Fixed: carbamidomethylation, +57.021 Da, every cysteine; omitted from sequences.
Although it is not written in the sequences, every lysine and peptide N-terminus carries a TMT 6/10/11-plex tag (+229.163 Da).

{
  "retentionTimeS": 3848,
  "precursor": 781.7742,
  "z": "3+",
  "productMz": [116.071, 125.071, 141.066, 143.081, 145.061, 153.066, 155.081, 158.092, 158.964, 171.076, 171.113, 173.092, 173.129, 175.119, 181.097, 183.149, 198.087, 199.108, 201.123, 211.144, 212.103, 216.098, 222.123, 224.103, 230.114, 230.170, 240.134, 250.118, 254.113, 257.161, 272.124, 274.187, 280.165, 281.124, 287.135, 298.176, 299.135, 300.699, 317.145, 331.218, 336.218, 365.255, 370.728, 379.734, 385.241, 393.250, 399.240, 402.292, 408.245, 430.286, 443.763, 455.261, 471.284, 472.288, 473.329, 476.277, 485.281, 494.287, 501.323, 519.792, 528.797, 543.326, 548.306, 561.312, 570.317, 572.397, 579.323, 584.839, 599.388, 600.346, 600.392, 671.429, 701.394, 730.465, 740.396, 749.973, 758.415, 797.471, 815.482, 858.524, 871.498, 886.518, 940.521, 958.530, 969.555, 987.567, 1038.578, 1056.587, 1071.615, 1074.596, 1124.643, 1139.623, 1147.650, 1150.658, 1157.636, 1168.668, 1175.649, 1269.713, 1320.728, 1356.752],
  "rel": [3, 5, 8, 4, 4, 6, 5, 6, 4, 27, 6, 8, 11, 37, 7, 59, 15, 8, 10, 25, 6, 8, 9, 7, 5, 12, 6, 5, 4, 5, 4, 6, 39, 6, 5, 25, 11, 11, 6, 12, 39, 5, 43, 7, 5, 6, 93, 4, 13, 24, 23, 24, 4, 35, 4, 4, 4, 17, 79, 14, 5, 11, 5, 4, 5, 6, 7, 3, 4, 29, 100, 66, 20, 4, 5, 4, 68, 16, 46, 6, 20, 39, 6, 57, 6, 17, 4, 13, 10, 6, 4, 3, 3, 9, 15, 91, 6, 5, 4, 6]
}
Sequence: TVAVASGATSTPISIGTGAPTVR - 99%
Mods: only the fixed ones
Elemental formula: C98[13C]4H176N27[15N]O34
Calculated monoisotopic mass: 2342.3008 Da
Intensity explained: 72%
Backbone bonds with an ion: 20 of 22
Protein's organism: Mus musculus
Measured neutral mass: 2342.301 Da
Order not fixed by the main ion series: S6-G7, P20-T21
Fragment assignments:
175.119: y1
274.187: y2
472.288: y4
543.326: y5
600.346: y6
701.394: y7
758.415: y8
871.498: y9
958.530: y10
1071.615: y11
1168.668: y12
584.839: y12 2+
1269.713: y13
1356.752: y14
331.218: b1
430.286: b2
501.323: b3
600.392: b4
671.429: b5
815.482: b7
886.518: b8
987.567: b9
1074.596: b10
1175.649: b11
158.092: y1-NH3
257.161: y2-NH3
455.261: y4-NH3
940.521: y10-H2O
1150.658: y12-H2O
797.471: b7-H2O
969.555: b9-H2O
1056.587: b10-H2O
1157.636: b11-H2O
402.292: a2
473.329: a3
572.397: a4
858.524: a8
1147.650: a11
145.061: internal SG
155.081: internal AT-H2O
171.113: internal VA
173.092: internal AT
173.129: internal IS-CO
181.097: internal TP-H2O
183.149: internal PI-CO
198.087: internal ASG-H2O
199.108: internal TP
201.123: internal IS
211.144: internal PI
212.103: internal GAT-H2O
216.098: internal ASG
230.114: internal GAT
280.165: internal PIS-H2O
287.135: internal ASGA
298.176: internal PIS
317.145: internal SGAT
230.170: tag ion

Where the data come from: Derived from Mus musculus. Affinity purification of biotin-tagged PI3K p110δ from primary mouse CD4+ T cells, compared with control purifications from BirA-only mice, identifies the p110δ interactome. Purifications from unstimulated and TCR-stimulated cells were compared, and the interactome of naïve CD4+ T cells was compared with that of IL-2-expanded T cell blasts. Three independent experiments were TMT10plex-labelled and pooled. Sample conditions: material: CD4+ T cell blasts; extract: streptavidin affinity purification; mixed: p110δ-AviTag vs control pull-down, unstimulated vs TCR-stimulated. The digest was prepared with trypsin. The fragmentation method was HCD, and the measurements were made on Q Exactive Plus.